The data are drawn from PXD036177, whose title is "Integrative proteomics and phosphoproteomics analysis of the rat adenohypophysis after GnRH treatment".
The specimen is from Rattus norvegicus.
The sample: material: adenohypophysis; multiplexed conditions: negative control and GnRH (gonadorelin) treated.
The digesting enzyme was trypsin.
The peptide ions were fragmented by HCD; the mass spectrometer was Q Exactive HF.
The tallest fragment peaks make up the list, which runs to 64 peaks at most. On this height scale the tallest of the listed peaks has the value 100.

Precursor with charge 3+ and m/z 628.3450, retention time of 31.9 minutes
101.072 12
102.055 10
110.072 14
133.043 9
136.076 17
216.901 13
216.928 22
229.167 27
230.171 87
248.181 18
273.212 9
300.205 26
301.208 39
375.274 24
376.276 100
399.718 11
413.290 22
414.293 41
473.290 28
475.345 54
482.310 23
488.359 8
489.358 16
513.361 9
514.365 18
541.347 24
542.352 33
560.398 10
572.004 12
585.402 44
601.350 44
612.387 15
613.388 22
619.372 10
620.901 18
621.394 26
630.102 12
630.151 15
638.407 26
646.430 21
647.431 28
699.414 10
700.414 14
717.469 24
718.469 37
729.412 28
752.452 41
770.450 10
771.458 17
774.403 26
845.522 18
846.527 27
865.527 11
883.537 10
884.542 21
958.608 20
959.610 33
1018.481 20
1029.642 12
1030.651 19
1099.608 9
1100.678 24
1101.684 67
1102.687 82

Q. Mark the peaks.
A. 376.276 (y1+) | 475.345 (y2+) | 638.407 (y3+) | 752.452 (y4+) | 865.527 (y5+) | 473.290 (b3+) | 601.350 (b4+) | 729.412 (b5+) | 1018.481 (b7+) | 101.072 (imm. Q) | 102.055 (imm. E) | 133.043 (imm. C(cam)) | 136.076 (imm. Y) | 230.171 (cleaved tag)

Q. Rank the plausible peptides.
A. [TMT6plex]-GSVQQC[Carbamidomethyl]EINYVK[TMT6plex] (confident)

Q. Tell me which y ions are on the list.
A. y1, y2, y3, y4 and y5.

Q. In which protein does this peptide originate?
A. Protein FRG1 (Frg1-ps1, A0A8I6AIP8), residues 200 to 211.